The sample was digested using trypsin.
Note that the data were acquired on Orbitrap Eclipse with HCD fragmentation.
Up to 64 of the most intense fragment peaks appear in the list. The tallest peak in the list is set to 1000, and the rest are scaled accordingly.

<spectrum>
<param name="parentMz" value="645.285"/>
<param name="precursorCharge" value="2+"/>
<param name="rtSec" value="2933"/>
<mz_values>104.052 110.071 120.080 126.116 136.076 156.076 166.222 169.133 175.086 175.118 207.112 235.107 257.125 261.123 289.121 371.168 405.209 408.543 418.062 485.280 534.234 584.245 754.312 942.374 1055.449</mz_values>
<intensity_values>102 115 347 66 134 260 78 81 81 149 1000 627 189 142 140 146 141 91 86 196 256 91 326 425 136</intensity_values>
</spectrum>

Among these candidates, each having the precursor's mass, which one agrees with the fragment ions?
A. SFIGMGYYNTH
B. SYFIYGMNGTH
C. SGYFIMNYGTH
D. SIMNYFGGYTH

Best fit: A

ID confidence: 99%
Identified fragments: 156.08 y1, 257.13 y2, 371.17 y3, 534.23 y4, 754.31 y6, 942.37 y8, 1055.45 y9, 235.11 b2, 405.21 b4, 207.11 a2, 104.05 imm(M), 110.07 imm(H), 120.08 imm(F), 136.08 imm(Y)